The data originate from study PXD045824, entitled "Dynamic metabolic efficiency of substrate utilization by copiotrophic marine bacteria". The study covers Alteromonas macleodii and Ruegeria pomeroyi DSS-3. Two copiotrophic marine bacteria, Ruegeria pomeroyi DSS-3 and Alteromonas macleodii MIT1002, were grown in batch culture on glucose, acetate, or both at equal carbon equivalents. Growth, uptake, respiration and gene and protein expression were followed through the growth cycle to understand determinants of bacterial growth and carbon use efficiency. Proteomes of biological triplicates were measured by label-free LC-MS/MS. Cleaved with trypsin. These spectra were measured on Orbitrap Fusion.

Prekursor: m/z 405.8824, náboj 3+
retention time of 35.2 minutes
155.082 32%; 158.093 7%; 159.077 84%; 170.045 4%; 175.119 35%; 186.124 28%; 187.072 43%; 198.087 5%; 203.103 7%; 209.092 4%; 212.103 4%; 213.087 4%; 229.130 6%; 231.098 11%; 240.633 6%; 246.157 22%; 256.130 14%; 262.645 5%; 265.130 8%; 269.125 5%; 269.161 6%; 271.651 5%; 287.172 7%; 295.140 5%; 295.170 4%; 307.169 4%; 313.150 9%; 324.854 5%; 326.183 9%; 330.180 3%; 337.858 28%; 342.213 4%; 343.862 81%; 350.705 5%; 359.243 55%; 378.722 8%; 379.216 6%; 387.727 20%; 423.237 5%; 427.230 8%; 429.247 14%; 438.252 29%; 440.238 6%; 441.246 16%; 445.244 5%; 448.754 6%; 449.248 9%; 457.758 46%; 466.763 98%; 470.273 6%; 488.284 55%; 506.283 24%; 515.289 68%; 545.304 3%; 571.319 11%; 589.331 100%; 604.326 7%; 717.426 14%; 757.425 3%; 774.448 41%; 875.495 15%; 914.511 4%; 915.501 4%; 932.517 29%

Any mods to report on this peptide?
None.

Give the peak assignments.
- y1 +R, 175.119
- y2 +A, 246.157
- y3 +L, 359.243
- y4 +E, 488.284
- y5 +T, 589.331
- y5^2+, 295.170
- y6 +K, 717.426
- y7 +G, 774.448
- y7^2+, 387.727
- y8 +T, 875.495
- y8^2+, 438.252
- y9 +G, 932.517
- y9^2+, 466.763
- y10^2+ +P, 515.289
- y10^3+, 343.862
- b2 +GE, 187.072
- y1-NH3, 158.093
- y2-NH3, 229.130
- y3-NH3, 342.213
- y4-H2O, 470.273
- y5-H2O, 571.319
- y6-NH3^2+, 350.705
- y7-NH3, 757.425
- y7-H2O^2+, 378.722
- y7-NH3^2+, 379.216
- y8-H2O^2+, 429.247
- y9-H2O, 914.511
- y9-H2O^2+, 457.758
- y10-H2O^2+, 506.283
- a2, 159.077
- a3, 256.130
- internal PG, 155.082
- internal GK, 186.124
- internal TE-CO, 203.103
- internal TE-H2O, 213.087
- internal TE, 231.098
- internal TGK-H2O, 269.161
- internal TGK, 287.172
- internal PGTG, 313.150
- internal PGTGK, 441.246

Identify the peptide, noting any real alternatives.
GEPGTGKTELAR (99%)